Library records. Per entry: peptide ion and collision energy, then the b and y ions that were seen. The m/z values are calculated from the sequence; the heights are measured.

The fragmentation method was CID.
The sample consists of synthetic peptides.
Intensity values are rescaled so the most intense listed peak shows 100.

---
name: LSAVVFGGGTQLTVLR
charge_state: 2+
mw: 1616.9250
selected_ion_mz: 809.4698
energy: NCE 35
peak_mz: [1001.574, 1148.642, 674.387, 944.552, 1247.711, 887.531, 488.319, 387.271, 1130.620, 601.403, 470.297, 617.366, 1443.821, 788.430, 1231.668, 1330.737, 288.203, 673.893, 830.509, 731.409, 729.462, 752.928, 1017.536, 371.229, 709.412, 889.478, 624.359, 574.825, 444.269, 501.291, 272.160, 1417.816, 1346.779]
rel_int: [100, 98, 59, 43, 38, 34, 29, 23, 23, 23, 23, 22, 19, 18, 16, 16, 15, 15, 15, 13, 13, 13, 12, 11, 10, 9, 6, 5, 5, 5, 3, 2, 2]
label: ["y_10+", "y_11+", "b_7+", "y_9+", "y_12+", "y_8+", "y_4+", "y_3+", "b_12+", "y_5+", "b_5+", "b_6+", "b_15+", "b_9+", "b_13+", "b_14+", "y_2+", "y_13++", "y_7+", "b_8+", "y_6+", "y_15++", "b_11+", "b_4+", "y_14++", "b_10+", "y_12++", "y_11++", "y_8++", "y_10++", "b_3+", "y_14+", "y_13+"]

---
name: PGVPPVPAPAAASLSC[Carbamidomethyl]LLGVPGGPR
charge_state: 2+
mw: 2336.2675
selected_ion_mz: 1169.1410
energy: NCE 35
peak_mz: [1790.958, 483.267, 547.324, 1622.868, 1855.015, 639.357, 1092.104, 1112.588, 1112.610, 1312.704, 1312.726, 715.414, 1987.079, 1383.741, 895.983, 1025.556, 1025.578, 1225.672, 1225.694, 1454.778, 1698.925, 752.441, 945.517, 1693.905, 883.504, 448.255, 954.541, 865.525, 582.336, 1585.841, 1525.816, 1890.027, 812.466, 994.043, 351.203, 811.938, 1755.946, 644.377, 1120.615, 1472.757, 847.456, 1952.067, 386.215, 613.340, 692.374, 329.193]
rel_int: [100, 33, 32, 25, 16, 8, 8, 8, 8, 8, 8, 8, 6, 6, 6, 6, 6, 5, 5, 5, 4, 3, 3, 3, 3, 2, 2, 2, 2, 2, 1, 1, 1, 1, 1, 1, 1, 1, 1, 1, 1, 1, 1, 1, 1, 1]
label: ["y_19+", "y_5+", "b_6+", "y_17+", "b_20+", "y_7+", "y_23++", "y_11+", "b_13+", "y_13+", "b_15+", "b_8+", "y_21+", "y_14+", "y_19++", "y_10+", "b_12+", "y_12+", "b_14+", "y_15+", "b_18+", "y_8+", "y_20++", "y_18+", "b_10+", "b_5+", "b_11+", "y_9+", "y_6+", "b_17+", "y_16+", "y_20+", "b_9+", "y_21++", "b_4+", "y_17++", "b_19+", "b_7+", "y_24++", "b_16+", "y_18++", "b_21+", "y_4+", "y_12++", "y_14++", "y_3+"]

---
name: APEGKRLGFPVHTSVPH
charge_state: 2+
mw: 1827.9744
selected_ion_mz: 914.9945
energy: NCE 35
peak_mz: [788.933, 1576.859, 766.428, 956.531, 837.460, 1152.652, 873.458, 1289.711, 739.399, 830.950, 695.883, 677.337, 1346.733, 645.359, 540.278, 1390.759, 809.463, 879.476, 752.441, 639.357, 1190.632, 1077.548, 1020.526, 673.870, 1053.584, 1477.791, 439.230, 483.256, 776.405, 1531.849, 352.198, 737.917, 1673.912, 576.830, 1660.892, 539.277, 355.161, 595.819, 527.296, 437.233, 298.140, 405.235, 1474.828]
rel_int: [100, 77, 25, 20, 15, 11, 11, 11, 10, 7, 6, 6, 5, 4, 4, 4, 3, 3, 3, 3, 3, 2, 2, 2, 2, 2, 2, 1, 1, 1, 1, 1, 1, 1, 1, 1, 1, 1, 1, 1, 1, 1, 1]
label: ["b_15++", "b_15+", "y_14++", "b_9+", "b_16++", "b_11+", "y_8+", "b_12+", "b_14++", "y_15++", "b_13++", "y_6+", "y_12+", "b_12++", "y_5+", "b_13+", "b_8+", "y_16++", "b_7+", "b_6+", "y_11+", "y_10+", "y_9+", "y_12++", "b_10+", "b_14+", "y_4+", "b_5+", "y_7+", "y_14+", "y_3+", "y_13++", "b_16+", "b_11++", "y_15+", "y_10++", "b_4+", "y_11++", "b_10++", "y_8++", "b_3+", "b_8++", "y_13+"]

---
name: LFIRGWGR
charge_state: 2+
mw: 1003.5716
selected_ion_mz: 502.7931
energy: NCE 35
peak_mz: [374.244, 387.227, 475.241, 631.342, 744.426, 446.251, 261.160, 418.220, 175.119, 415.737, 830.467, 587.366, 530.345, 316.175, 232.140, 265.676, 773.446, 294.187, 238.124, 891.495]
rel_int: [100, 62, 24, 13, 9, 9, 9, 7, 3, 3, 2, 2, 1, 1, 1, 1, 1, 1, 1, 1]
label: ["b_3+", "b_6++", "y_4+", "y_5+", "y_6+", "y_7++", "b_2+", "y_3+", "y_1+", "b_7++", "b_7+", "b_5+", "b_4+", "y_5++", "y_2+", "b_4++", "b_6+", "b_5++", "y_4++", "y_7+"]

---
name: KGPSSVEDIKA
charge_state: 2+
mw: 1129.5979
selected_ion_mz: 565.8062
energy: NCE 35
peak_mz: [800.378, 913.463, 331.234, 1002.510, 556.309, 218.150, 521.282, 685.352, 945.489, 446.261, 473.248, 761.404, 501.759, 457.235, 457.241, 674.372, 400.693, 848.436, 186.124, 575.304, 370.208, 1041.557, 283.176, 288.155, 343.179, 278.658, 337.690]
rel_int: [100, 74, 42, 14, 11, 9, 7, 6, 3, 3, 3, 1, 1, 1, 1, 1, 1, 1, 1, 1, 1, 1, 1, 1, 1, 1, 1]
label: ["b_8+", "b_9+", "y_3+", "y_10+", "b_6+", "y_2+", "b_10++", "b_7+", "y_9+", "y_4+", "y_9++", "y_7+", "y_10++", "b_9++", "b_5+", "y_6+", "b_8++", "y_8+", "b_2+", "y_5+", "b_4+", "b_10+", "b_3+", "y_5++", "b_7++", "b_6++", "y_6++"]

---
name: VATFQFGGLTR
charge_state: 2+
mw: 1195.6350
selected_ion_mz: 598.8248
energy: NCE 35
peak_mz: [650.362, 778.421, 513.772, 503.294, 1026.537, 925.489, 547.287, 694.356, 446.272, 276.167, 389.251, 389.714, 272.160, 549.291, 921.483, 751.377, 463.248, 419.229, 1022.531, 1097.574, 808.399, 175.119, 171.113, 325.685, 252.150]
rel_int: [100, 89, 88, 67, 41, 34, 20, 20, 20, 16, 13, 13, 11, 11, 9, 8, 7, 6, 5, 3, 2, 2, 1, 1, 1]
label: ["y_6+", "y_7+", "y_9++", "y_5+", "y_9+", "y_8+", "b_5+", "b_6+", "y_4+", "y_2+", "y_3+", "y_7++", "b_3+", "y_10++", "b_9+", "b_7+", "y_8++", "b_4+", "b_10+", "y_10+", "b_8+", "y_1+", "b_2+", "y_6++", "y_5++"]

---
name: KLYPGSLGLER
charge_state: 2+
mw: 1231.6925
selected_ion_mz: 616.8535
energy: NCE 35
peak_mz: [828.457, 991.521, 496.264, 1104.605, 405.250, 414.732, 731.405, 474.267, 242.186, 1058.588, 674.383, 587.351, 759.440, 552.806, 559.324, 417.246, 929.545, 816.461, 646.356, 502.302, 175.119, 304.162, 294.179, 465.276, 380.224, 408.734]
rel_int: [100, 36, 23, 23, 19, 9, 5, 3, 3, 3, 2, 2, 1, 1, 1, 1, 1, 1, 1, 1, 1, 1, 1, 1, 1, 1]
label: ["y_8+", "y_9+", "y_9++", "y_10+", "b_3+", "y_8++", "y_7+", "y_4+", "b_2+", "b_10+", "y_6+", "y_5+", "b_7+", "y_10++", "b_5+", "y_3+", "b_9+", "b_8+", "b_6+", "b_4+", "y_1+", "y_2+", "y_5++", "b_9++", "b_7++", "b_8++"]

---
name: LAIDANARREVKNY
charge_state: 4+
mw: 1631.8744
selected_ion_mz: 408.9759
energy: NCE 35
peak_mz: [483.592, 507.271, 445.897, 185.128, 668.342, 610.828, 669.357, 669.386, 182.081, 523.287, 298.213, 296.124, 262.147, 652.330, 424.219, 555.804, 413.233, 413.239, 724.884, 403.895, 322.182, 345.861, 270.149, 518.288]
rel_int: [100, 43, 6, 4, 1, 1, 1, 1, 1, 1, 1, 1, 1, 1, 1, 1, 1, 1, 1, 1, 1, 1, 1, 1]
label: ["y_12+++", "y_13+++", "y_11+++", "b_2+", "y_11++", "y_10++", "b_7+", "b_12++", "y_1+", "y_4+", "b_3+", "y_2+", "y_4++", "y_5+", "y_3+", "b_10++", "b_8++", "b_4+", "y_12++", "b_11+++", "y_7+++", "y_8+++", "y_6+++", "y_8++"]

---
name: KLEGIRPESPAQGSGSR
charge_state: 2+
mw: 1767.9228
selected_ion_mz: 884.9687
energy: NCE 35
peak_mz: [699.858, 1072.502, 846.406, 923.531, 697.436, 759.374, 764.379, 1306.711, 1178.653, 797.913, 682.370, 1010.563, 541.334, 463.226, 653.859, 614.805, 1594.818, 662.322, 591.284, 1363.733, 725.886, 371.229, 671.347, 975.449, 1507.786, 794.488, 754.397, 1450.765, 536.755, 428.250, 554.311, 406.204, 319.172, 1228.603, 1107.616, 423.707, 488.228, 1341.687, 462.269, 1527.751, 1398.708, 380.191, 262.151]
rel_int: [100, 51, 47, 35, 20, 11, 5, 4, 4, 4, 4, 4, 4, 4, 3, 2, 2, 2, 2, 2, 2, 2, 2, 1, 1, 1, 1, 1, 1, 1, 1, 1, 1, 1, 1, 1, 1, 1, 1, 1, 1, 1, 1]
label: ["y_14++", "y_11+", "y_9+", "b_8+", "b_6+", "y_8+", "y_15++", "b_12+", "b_11+", "b_16++", "b_13++", "b_9+", "b_5+", "y_5+", "b_12++", "y_12++", "b_16+", "y_7+", "y_6+", "b_13+", "b_14++", "b_3+", "y_13++", "y_10+", "b_15+", "b_7+", "b_15++", "b_14+", "y_11++", "b_4+", "b_10++", "y_4+", "y_3+", "y_12+", "b_10+", "y_9++", "y_10++", "y_13+", "b_8++", "y_15+", "y_14+", "y_8++", "y_2+"]

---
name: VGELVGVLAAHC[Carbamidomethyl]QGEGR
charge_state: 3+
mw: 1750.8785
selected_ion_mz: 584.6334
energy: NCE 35
peak_mz: [627.804, 677.338, 826.912, 498.292, 493.217, 798.402, 733.880, 549.759, 399.224, 599.293, 457.698, 767.466, 286.140, 422.180, 654.382, 555.314, 838.503, 667.848, 706.294, 909.540, 418.204, 232.140, 353.650, 789.391, 523.803, 843.353, 546.263, 914.390, 760.880, 985.427, 696.359, 603.819, 175.119, 361.183, 1046.599, 1098.511, 181.095, 1206.630]
rel_int: [100, 39, 25, 25, 21, 18, 16, 16, 13, 9, 9, 6, 5, 5, 5, 3, 2, 2, 2, 2, 1, 1, 1, 1, 1, 1, 1, 1, 1, 1, 1, 1, 1, 1, 1, 1, 1, 1]
label: ["y_12++", "y_13++", "y_16++", "b_5+", "y_9++", "y_15++", "y_14++", "y_10++", "b_4+", "y_11++", "y_8++", "b_8+", "b_3+", "y_7++", "b_7+", "b_6+", "b_9+", "b_13++", "y_6+", "b_10+", "y_4+", "y_2+", "y_6++", "b_16++", "b_11++", "y_7+", "y_5+", "y_8+", "b_15++", "y_9+", "b_14++", "b_12++", "y_1+", "y_3+", "b_11+", "y_10+", "y_3++", "b_12+"]

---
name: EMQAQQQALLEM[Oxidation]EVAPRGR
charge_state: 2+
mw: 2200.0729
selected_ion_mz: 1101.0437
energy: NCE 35
peak_mz: [1060.520, 931.478, 655.400, 1270.610, 1028.483, 906.973, 1141.567, 915.399, 971.002, 556.331, 485.294, 871.454, 784.442, 844.362, 1286.688, 807.425, 743.396, 716.303, 1546.688, 1173.604, 1357.726, 588.245, 587.306, 1013.988, 1417.645, 460.186, 985.477, 530.764, 1645.756, 388.242, 1969.947, 679.366, 1485.784, 389.149, 1741.901, 1812.938]
rel_int: [100, 6, 5, 3, 3, 3, 2, 2, 2, 2, 2, 1, 1, 1, 1, 1, 1, 1, 1, 1, 1, 1, 1, 1, 1, 1, 1, 1, 1, 1, 1, 1, 1, 1, 1, 1]
label: ["y_9+", "y_8+", "y_6+", "b_11+", "b_9+", "y_16++", "b_10+", "b_8+", "y_17++", "y_5+", "y_4+", "y_15++", "y_7+", "b_7+", "y_11+", "y_14++", "y_13++", "b_6+", "b_13+", "y_10+", "y_12+", "b_5+", "y_10++", "b_18++", "b_12+", "b_4+", "b_17++", "y_9++", "b_14+", "y_3+", "b_17+", "y_12++", "y_13+", "b_3+", "y_15+", "y_16+"]

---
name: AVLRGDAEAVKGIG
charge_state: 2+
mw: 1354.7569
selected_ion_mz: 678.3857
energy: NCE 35
peak_mz: [982.532, 640.870, 584.328, 883.463, 374.240, 812.426, 612.346, 1110.627, 744.425, 555.817, 284.197, 442.235, 473.308, 544.345, 491.769, 683.383, 440.298, 916.473, 497.319, 406.717, 593.333, 246.145, 1167.648, 536.791, 859.452, 1185.659, 1072.575, 430.230, 342.195, 337.198]
rel_int: [100, 58, 36, 30, 16, 16, 15, 12, 7, 6, 4, 4, 4, 3, 3, 2, 2, 2, 1, 1, 1, 1, 1, 1, 1, 1, 1, 1, 1, 1]
label: ["b_10+", "b_13++", "b_12++", "b_9+", "y_4+", "b_8+", "b_6+", "b_11+", "y_8+", "b_11++", "b_3+", "b_9++", "y_5+", "y_6+", "b_10++", "b_7+", "b_4+", "y_10+", "b_5+", "b_8++", "y_12++", "y_3+", "b_12+", "y_11++", "y_9+", "y_12+", "y_11+", "y_9++", "b_7++", "y_7++"]

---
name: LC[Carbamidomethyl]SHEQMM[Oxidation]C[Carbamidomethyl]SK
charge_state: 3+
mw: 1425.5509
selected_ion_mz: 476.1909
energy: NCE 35
peak_mz: [577.225, 657.241, 274.122, 672.251, 498.213, 465.180, 443.681, 541.211, 378.161, 627.255, 800.310, 394.175, 929.353, 336.629, 640.730, 533.709, 314.131, 400.659, 597.214, 755.314, 234.145, 361.154, 517.199, 1033.390, 147.113, 886.355]
rel_int: [100, 94, 10, 7, 6, 5, 4, 4, 4, 3, 3, 3, 3, 2, 2, 2, 2, 1, 1, 1, 1, 1, 1, 1, 1, 1]
label: ["y_9++", "y_10++", "b_2+", "y_5+", "b_4+", "y_7++", "b_7++", "y_4+", "b_6++", "b_5+", "y_6+", "y_3+", "y_7+", "y_5++", "b_10++", "y_8++", "b_5++", "y_6++", "b_9++", "b_6+", "y_2+", "b_3+", "b_8++", "b_8+", "y_1+", "b_7+"]

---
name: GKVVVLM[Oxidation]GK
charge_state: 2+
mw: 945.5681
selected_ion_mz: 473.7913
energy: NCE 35
peak_mz: [761.459, 662.391, 464.254, 563.322, 186.124, 285.192, 384.261, 445.281, 351.170, 483.329, 596.413, 400.739, 743.448, 800.470, 204.134, 381.233, 147.113, 242.168, 372.228, 331.699, 282.165, 889.554]
rel_int: [100, 99, 70, 49, 42, 30, 23, 21, 10, 10, 9, 5, 5, 5, 4, 3, 3, 2, 1, 1, 1, 1]
label: ["y_7+", "y_6+", "y_4+", "y_5+", "b_2+", "b_3+", "b_4+", "y_8++", "y_3+", "b_5+", "b_6+", "b_8++", "b_7+", "b_8+", "y_2+", "y_7++", "y_1+", "b_5++", "b_7++", "y_6++", "y_5++", "y_8+"]